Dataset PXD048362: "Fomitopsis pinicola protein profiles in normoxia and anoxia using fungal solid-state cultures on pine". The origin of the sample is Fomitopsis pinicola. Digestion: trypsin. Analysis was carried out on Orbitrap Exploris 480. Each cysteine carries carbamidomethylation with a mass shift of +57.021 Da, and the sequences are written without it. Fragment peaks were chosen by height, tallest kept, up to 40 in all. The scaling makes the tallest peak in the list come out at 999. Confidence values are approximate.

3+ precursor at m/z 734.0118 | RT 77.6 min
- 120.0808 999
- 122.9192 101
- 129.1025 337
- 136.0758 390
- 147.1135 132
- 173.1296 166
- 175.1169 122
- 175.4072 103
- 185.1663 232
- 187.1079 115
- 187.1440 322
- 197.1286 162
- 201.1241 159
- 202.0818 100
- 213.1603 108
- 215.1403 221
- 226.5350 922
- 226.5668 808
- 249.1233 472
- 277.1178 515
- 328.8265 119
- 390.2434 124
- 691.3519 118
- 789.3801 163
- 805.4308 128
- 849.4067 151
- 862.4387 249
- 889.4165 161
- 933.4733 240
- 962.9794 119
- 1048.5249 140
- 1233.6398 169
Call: FEFAQTDEEAVELWDSRK (90%)
Modifications: none
Precursor mass error: +0.7 ppm
Intensity explained: 37%
Peak labels: 120.0808 (imm F); 277.1178 (b(2)); 249.1233 (a(2)); 129.1025 (y(1)-H2O); 933.4733 (y(7)); 789.3801 (y(13)(2+)); 147.1135 (y(1)); 390.2434 (y(3)); 691.3519 (y(5))